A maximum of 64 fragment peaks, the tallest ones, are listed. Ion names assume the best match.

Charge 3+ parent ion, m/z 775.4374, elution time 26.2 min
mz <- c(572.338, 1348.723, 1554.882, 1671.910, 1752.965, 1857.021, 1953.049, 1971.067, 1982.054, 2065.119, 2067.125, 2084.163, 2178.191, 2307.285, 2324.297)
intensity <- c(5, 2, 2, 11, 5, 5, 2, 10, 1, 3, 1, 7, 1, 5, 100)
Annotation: y5 572.34, y14 1671.91, b15 1752.97, y16 1857.02, y17-H2O 1953.05, y17 1971.07, b18 2065.12, y18-NH3 2067.13, y18 2084.16, b19 2178.19, precursor 2324.30
Best hit: (fo)-LVINGKPITIFQERDPTNIK - 0.40

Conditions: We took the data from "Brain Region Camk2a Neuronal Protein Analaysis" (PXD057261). This one is from Mus musculus. Recorded for this sample: extract: BONCAT-labelled protein enrichment (DBCO beads). The sample was digested using trypsin. The mass spectrometer was timsTOF Pro.